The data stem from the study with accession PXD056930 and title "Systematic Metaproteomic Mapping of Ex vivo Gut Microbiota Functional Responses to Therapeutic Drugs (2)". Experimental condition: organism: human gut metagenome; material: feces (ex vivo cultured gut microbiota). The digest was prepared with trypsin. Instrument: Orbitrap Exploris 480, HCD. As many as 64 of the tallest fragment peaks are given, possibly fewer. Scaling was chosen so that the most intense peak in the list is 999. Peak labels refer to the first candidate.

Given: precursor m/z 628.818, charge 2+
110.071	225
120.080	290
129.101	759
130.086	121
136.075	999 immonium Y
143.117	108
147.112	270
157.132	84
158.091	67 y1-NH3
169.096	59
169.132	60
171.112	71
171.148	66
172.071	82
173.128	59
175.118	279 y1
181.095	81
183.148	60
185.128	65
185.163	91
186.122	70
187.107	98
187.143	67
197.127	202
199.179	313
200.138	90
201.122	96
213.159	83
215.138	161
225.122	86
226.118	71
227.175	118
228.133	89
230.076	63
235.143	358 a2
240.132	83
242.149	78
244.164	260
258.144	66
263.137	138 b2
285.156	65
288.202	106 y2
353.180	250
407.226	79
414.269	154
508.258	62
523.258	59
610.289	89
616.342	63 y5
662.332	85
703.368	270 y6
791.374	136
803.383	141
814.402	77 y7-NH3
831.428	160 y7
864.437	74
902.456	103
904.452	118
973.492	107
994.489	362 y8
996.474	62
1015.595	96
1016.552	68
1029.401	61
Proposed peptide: YVYQSAEQLR
Assignment confidence: 0.99
Modified residues: none; Molecular formula: C56H85N15O18; Monoisotopic mass: 1255.6197 Da; Bond coverage: 6 of 9; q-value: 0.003; Measured neutral mass: 1255.621 Da; Cleavage: one end was not made by the enzyme